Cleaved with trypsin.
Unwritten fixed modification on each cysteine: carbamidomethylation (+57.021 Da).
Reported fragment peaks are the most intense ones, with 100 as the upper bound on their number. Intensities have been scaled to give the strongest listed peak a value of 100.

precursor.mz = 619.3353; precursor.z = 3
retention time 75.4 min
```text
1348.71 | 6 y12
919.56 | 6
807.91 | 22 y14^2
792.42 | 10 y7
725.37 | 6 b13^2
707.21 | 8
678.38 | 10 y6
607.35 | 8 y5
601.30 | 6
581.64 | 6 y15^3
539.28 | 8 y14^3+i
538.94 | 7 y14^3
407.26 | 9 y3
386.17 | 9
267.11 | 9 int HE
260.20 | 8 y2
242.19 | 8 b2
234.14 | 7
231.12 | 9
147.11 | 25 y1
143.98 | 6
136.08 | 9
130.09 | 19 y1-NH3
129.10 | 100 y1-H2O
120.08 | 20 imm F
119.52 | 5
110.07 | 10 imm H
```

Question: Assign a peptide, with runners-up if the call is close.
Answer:
* LKHEGKEELNAAQ[+0.9840]FLK - high